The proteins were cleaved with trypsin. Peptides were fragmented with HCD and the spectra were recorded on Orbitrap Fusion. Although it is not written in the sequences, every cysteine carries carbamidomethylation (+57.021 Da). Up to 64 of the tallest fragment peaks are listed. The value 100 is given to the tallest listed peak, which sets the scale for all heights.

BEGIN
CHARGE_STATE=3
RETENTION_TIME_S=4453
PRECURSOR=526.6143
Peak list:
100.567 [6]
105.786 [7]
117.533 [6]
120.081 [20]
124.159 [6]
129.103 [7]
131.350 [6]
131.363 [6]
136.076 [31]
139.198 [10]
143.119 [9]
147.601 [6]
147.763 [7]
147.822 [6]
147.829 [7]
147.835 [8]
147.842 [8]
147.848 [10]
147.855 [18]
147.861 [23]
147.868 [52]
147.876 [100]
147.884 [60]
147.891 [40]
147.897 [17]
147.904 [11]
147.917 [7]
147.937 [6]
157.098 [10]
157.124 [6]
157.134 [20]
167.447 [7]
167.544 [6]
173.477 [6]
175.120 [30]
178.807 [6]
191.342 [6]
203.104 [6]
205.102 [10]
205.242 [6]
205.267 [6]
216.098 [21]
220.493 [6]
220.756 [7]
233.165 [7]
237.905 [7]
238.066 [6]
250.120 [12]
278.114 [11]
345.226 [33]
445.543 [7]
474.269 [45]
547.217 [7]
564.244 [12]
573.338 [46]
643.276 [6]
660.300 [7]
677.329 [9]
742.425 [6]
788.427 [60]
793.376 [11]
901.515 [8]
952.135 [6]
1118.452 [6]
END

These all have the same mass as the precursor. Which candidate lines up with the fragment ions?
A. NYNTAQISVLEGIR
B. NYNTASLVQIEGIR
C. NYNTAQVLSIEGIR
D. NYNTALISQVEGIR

NYNTALISQVEGIR, candidate D. Tally of matched b and y ions: 5 for A, 5 for B, 5 for C and 9 for D.

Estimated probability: 99%
Peak annotations: y7+ (788.427) | y5+ (573.338) | y4+ (474.269) | y3+ (345.226) | imm(Y) (136.076) | y1+ (175.120) | b5+ (564.244) | a2+ (250.120) | b2+ (278.114) | b6+ (677.329) | y8+ (901.515) | b5-NH3+ (547.217) | b6-NH3+ (660.300)